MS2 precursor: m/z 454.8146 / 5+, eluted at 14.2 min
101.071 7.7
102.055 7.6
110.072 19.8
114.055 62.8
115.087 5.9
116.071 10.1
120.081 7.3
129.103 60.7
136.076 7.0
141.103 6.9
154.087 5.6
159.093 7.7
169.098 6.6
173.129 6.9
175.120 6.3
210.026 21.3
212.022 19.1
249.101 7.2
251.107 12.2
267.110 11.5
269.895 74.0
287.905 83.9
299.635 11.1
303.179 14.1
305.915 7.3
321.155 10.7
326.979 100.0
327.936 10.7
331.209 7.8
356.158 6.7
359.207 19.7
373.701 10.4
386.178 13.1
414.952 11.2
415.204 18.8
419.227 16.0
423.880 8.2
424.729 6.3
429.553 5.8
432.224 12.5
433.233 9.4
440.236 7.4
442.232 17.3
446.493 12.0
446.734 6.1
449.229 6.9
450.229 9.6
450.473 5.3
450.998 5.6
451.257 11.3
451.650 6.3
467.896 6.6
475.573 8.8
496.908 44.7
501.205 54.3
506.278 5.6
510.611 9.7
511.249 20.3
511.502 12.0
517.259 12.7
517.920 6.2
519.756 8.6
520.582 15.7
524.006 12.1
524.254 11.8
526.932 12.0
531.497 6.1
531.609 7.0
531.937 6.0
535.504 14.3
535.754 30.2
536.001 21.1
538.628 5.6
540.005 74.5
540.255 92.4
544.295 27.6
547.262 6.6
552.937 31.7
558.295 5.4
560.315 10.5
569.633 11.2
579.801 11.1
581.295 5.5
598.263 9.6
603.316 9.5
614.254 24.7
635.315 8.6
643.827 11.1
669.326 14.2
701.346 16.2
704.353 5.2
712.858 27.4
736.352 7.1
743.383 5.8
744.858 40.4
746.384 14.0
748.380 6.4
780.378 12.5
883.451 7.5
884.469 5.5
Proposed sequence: (ac)-ADNRDPASDQM(ox)KHWKEQR
Match probability: 99%
Competing matches: none
Modifications: acetylation on the N-terminus and oxidation on M11; Calculated mass: 2269.0294 Da; Mass error: +3.2 ppm; Explained intensity: 32%; Backbone bonds with an ion: 14 of 17; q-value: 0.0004; From protein: Catalase (CAT, P00432); Taxon: Bos taurus; Measured neutral mass: 2269.037 Da; Order not shown by the fragments: D2-D5
Peak assignments:
175.12 y1 +R
303.18 y2 +Q
432.22 y3 +E
560.32 y4 +K
373.70 y5(2+) +W
883.45 y6 +H
442.23 y6(2+)
506.28 y7(2+) +K
579.80 y8(2+) +M(ox)
643.83 y9(2+) +Q
429.55 y9(3+)
701.35 y10(2+) +D
467.90 y10(3+)
744.86 y11(2+) +S
496.91 y11(3+)
780.38 y12(2+) +A
520.58 y12(3+)
552.94 y13(3+) +P
114.06 b1 +(ac)-A
614.25 b5
356.16 b6(2+) +P
433.23 y6-H2O(2+)
635.32 y9-NH3(2+)
712.86 y11-CH4SO(2+)
736.35 y11-NH3(2+)
748.38 y12-CH4SO(2+)
386.18 int(DNR)
501.21 int(DNRD)
101.07 imm Q
102.06 imm E
110.07 imm H
159.09 imm W

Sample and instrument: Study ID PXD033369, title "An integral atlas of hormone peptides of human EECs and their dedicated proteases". The specimen is from Homo sapiens. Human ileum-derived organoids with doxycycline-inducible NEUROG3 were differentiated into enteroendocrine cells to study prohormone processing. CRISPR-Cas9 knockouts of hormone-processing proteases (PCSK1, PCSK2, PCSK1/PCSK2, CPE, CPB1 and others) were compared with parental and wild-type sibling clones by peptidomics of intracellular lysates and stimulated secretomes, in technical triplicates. Recorded for this sample: genotype: wild type. The experiment did not involve protease digestion of the sample. The instrument in this experiment was Orbitrap Exploris 480.